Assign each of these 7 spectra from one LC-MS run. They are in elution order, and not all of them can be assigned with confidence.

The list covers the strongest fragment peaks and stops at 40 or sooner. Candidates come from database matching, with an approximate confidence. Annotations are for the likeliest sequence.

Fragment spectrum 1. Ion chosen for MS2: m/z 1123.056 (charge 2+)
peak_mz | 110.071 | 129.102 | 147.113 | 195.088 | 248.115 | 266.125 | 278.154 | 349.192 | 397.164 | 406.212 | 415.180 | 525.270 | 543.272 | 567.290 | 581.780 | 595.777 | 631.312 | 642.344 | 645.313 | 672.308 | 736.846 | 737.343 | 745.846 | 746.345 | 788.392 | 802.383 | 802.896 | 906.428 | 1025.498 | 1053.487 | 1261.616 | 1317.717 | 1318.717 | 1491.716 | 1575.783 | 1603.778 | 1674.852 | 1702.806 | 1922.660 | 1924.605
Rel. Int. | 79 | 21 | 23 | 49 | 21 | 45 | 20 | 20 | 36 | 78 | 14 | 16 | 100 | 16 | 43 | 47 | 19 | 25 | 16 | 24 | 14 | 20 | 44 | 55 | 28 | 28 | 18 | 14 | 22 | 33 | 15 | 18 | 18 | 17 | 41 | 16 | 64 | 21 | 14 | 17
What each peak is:
* 147.11 = y1 +K
* 278.15 = y2 +M
* 349.19 = y3 +A
* 406.21 = y4 +G
* 543.27 = y5 +H
* 642.34 = y6 +V
* 672.31 = b7
* 906.43 = b9 +PH
* 1053.49 = b10 +F
* 595.78 = b11^2+ +H
* 645.31 = b12^2+ +V
* 745.85 = b14^2+ +SN
* 1603.78 = b15 +L
* 802.38 = b15^2+
* 129.10 = y1-H2O
* 736.85 = b14-H2O^2+
* 737.34 = b14-NH3^2+
* 1025.50 = a10
* 1575.78 = a15
* 195.09 = HG internal
* 266.13 = HGA internal
* 397.16 = HGAM internal
* 110.07 = imm(H)
* 746.35 = b14^2+ isotope
Potential peptides:
1) AGNN(deam)GTRPHFHVSNLVHGAMK (0.70)
2) AGN(deam)NGTRPHFHVSNLVHGAMK (0.25)
Localization is not certain.
Source protein: Uncharacterized protein (HVO_C0032, D4H0C0)
Species: Haloferax volcanii

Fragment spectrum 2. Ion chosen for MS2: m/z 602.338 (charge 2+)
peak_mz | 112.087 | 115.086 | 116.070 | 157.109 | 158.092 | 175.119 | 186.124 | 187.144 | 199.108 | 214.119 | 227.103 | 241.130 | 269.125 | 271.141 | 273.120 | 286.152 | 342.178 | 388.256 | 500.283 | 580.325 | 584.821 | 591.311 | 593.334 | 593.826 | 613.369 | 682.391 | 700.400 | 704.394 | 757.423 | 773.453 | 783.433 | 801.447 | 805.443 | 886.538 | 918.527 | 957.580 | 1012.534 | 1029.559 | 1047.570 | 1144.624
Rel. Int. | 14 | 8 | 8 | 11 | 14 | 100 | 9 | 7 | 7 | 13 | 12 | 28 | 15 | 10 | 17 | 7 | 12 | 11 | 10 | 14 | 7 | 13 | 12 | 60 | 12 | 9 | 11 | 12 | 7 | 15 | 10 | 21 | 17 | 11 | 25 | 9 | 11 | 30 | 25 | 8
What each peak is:
* 175.12 = y1 +R
* 591.31 = y5
* 704.39 = y6 +L
* 805.44 = y7 +T
* 918.53 = y8 +L
* 1047.57 = y9 +E
* 286.15 = b2 +RE
* 500.28 = b4 +LT
* 613.37 = b5 +L
* 700.40 = b6 +S
* 801.45 = b7 +T
* 1029.56 = b9 +ID
* 157.11 = y1-H2O
* 158.09 = y1-NH3
* 273.12 = y2-NH3
* 269.13 = b2-NH3
* 682.39 = b6-H2O
* 783.43 = b7-H2O
* 1012.53 = b9-NH3
* 773.45 = a7
* 593.33 = precursor-H2O^2+
* 593.83 = precursor-NH3^2+
* 112.09 = imm(R-NH3)
Potential peptides:
1) RELTLSTIDR (0.99)

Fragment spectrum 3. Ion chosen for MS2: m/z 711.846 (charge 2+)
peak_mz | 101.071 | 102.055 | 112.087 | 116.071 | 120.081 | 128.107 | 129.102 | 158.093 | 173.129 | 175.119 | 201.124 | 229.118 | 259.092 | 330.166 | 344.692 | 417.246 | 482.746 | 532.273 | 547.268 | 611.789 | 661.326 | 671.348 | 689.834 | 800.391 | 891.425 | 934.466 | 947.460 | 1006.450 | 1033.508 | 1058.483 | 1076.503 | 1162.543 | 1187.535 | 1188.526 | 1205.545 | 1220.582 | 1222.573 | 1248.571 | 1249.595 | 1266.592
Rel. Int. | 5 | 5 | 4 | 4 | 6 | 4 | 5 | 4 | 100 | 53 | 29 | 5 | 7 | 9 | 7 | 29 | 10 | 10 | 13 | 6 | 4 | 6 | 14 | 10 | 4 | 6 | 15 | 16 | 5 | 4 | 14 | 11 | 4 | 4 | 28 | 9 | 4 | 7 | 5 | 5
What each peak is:
* 175.12 = y1 +R
* 417.25 = y3 +LE
* 532.27 = y4 +D
* 344.69 = y5^2+ +R
* 482.75 = y7^2+ +FE
* 547.27 = y8^2+ +E
* 1222.57 = y9 +E
* 611.79 = y9^2+
* 661.33 = y10^2+ +V
* 201.12 = b2 +TV
* 330.17 = b3 +E
* 891.43 = b7
* 1006.45 = b8 +D
* 1248.57 = b10 +LE
* 158.09 = y1-NH3
* 671.35 = y5-NH3
* 800.39 = y6-NH3
* 947.46 = y7-NH3
* 1076.50 = y8-NH3
* 1205.55 = y9-NH3
* 173.13 = a2
* 1220.58 = a10
* 229.12 = VE internal
* 259.09 = EE internal
* 102.06 = imm(E)
* 112.09 = imm(R-NH3)
* 120.08 = imm(F)
Potential peptides:
1) TVEEFERDLER (0.99)

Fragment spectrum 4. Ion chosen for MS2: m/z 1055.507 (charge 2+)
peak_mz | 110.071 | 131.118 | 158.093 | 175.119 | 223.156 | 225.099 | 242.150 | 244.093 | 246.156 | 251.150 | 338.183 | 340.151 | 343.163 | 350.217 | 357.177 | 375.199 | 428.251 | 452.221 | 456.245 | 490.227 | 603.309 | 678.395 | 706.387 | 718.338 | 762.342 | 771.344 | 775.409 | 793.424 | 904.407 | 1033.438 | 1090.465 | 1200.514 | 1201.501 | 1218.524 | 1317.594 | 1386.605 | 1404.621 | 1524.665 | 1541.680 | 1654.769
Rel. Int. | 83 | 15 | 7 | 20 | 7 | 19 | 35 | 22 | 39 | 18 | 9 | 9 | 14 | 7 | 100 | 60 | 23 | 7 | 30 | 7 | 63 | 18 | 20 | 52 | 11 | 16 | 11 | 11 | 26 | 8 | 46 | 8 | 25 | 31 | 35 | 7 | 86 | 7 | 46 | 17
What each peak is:
* 175.12 = y1 +R
* 246.16 = y2 +A
* 375.20 = y3 +E
* 490.23 = y4 +D
* 603.31 = y5 +L
* 718.34 = y6 +D
* 904.41 = y8 +AD
* 1033.44 = y9 +E
* 1090.47 = y10 +G
* 1218.52 = y11 +Q
* 1317.59 = y12 +V
* 1404.62 = y13 +S
* 1541.68 = y14 +H
* 771.34 = y14^2+
* 1654.77 = y15 +L
* 242.15 = b2 +LQ
* 357.18 = b3 +D
* 456.25 = b4 +V
* 706.39 = b6 +LH
* 793.42 = b7 +S
* 158.09 = y1-NH3
* 1200.51 = y11-H2O
* 1201.50 = y11-NH3
* 1386.61 = y13-H2O
* 1524.67 = y14-NH3
* 762.34 = y14-H2O^2+
* 340.15 = b3-NH3
* 775.41 = b7-H2O
* 428.25 = a4
* 678.40 = a6
* 223.16 = LH-CO internal
* 225.10 = HS internal
* 244.09 = QD internal
* 251.15 = LH internal
* 338.18 = LHS internal
* 343.16 = QDV internal
* 350.22 = VLH internal
* 110.07 = imm(H)
Potential peptides:
1) LQDVLHSVQGEADDLDEAR (0.99)

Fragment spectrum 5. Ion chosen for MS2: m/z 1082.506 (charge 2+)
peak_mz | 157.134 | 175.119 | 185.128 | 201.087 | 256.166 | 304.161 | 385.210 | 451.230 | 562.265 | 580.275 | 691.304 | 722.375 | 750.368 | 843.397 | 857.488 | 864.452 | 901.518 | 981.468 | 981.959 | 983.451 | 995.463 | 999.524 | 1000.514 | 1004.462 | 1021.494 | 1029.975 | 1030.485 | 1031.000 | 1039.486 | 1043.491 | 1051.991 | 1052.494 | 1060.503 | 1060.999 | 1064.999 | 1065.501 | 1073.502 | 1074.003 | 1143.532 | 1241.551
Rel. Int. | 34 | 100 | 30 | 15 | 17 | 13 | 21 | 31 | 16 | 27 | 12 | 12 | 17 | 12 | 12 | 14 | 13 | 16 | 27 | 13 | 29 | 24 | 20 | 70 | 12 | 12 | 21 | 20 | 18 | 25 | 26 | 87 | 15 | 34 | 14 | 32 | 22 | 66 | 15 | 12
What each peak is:
* 175.12 = y1 +R
* 304.16 = y2 +E
* 451.23 = y3 +F
* 580.28 = y4 +E
* 1143.53 = y9
* 185.13 = b2 +AL
* 256.17 = b3 +A
* 385.21 = b4 +E
* 750.37 = b7 +LTE(na)
* 1021.49 = b9 +RD
* 995.46 = b17^2+
* 562.27 = y4-H2O
* 691.30 = y5-H2O
* 1241.55 = y10-NH3
* 1004.46 = b9-NH3
* 157.13 = a2
* 722.38 = a7
* 1073.50 = precursor-H2O^2+
* 1074.00 = precursor-NH3^2+
* 201.09 = AE internal
Potential peptides:
1) ALAELTERDYATVEEFER + a sodium ion in place of a proton (+21.982 Da) (site open) (0.90)

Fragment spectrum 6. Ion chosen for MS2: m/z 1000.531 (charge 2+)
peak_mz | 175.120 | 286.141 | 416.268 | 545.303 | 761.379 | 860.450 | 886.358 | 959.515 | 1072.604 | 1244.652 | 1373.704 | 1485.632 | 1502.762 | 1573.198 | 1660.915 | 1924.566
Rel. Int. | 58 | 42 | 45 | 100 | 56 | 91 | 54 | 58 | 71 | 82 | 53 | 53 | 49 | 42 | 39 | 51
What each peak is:
* 175.12 = y1 +R
* 416.27 = y4 +AGI
* 545.30 = y5 +E
* 761.38 = y7 +TD
* 860.45 = y8 +V
* 959.52 = y9 +V
* 1072.60 = y10 +L
* 1244.65 = y12 +GD
* 1373.70 = y13 +E
* 1502.76 = y14 +E
* 286.14 = GDL internal
Potential peptides:
1) VLNGIEEGDLVVTDEAGIR via the M+1 peak (0.80)
2) VLN(deam)GIEEGDLVVTDEAGIR (0.10)
The 1 Da shift has two readings: isotope or deamidation.

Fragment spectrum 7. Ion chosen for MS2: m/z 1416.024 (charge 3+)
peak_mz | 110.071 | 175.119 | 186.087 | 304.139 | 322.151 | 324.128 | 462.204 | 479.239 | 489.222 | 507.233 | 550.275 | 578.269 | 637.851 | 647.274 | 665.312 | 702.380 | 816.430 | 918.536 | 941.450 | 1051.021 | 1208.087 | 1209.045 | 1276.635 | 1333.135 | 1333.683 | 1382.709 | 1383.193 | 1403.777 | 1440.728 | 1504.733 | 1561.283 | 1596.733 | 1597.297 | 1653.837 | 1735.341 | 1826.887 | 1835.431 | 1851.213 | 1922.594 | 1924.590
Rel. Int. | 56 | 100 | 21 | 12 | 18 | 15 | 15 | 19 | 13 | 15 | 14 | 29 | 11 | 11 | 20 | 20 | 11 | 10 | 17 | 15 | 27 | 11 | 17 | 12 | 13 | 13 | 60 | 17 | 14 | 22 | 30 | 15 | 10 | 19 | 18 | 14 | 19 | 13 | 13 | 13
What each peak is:
* 175.12 = y1 +R
* 918.54 = y8
* 637.85 = y11^2+ +ARE
* 1403.78 = y12 +E
* 702.38 = y12^2+
* 816.43 = y14^2+ +LD
* 1051.02 = y19^2+
* 1208.09 = y22^2+ +SVQ
* 1276.64 = y23^2+ +H
* 1333.14 = y24^2+ +L
* 1382.71 = y25^2+ +V
* 186.09 = b2 +AN
* 507.23 = b5 +PSH
* 578.27 = b6 +A
* 665.31 = b7 +S
* 941.45 = b9 +LY
* 1826.89 = y16-NH3
* 489.22 = b5-H2O
* 479.24 = a5
* 550.28 = a6
* 304.14 = PSH-H2O internal
* 322.15 = PSH internal
* 110.07 = imm(H)
Potential peptides:
1) ANPSHASLYNALQDVLHSVQGEAD(-h2o)DLDEARELTLSTIDR (0.15)
2) ANPSHASLYNALQDVLHSVQGEADD(-h2o)LDEARELTLSTIDR (0.15)
3) ANPSHASLYNALQDVLHSVQGE(-h2o)ADDLDEARELTLSTIDR (0.05)
Localization is not certain.

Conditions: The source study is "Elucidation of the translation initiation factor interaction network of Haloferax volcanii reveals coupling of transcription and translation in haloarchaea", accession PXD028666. The sample comes from Haloferax volcanii. Digest: trypsin. Run on LTQ Orbitrap Velos, fragmented with HCD.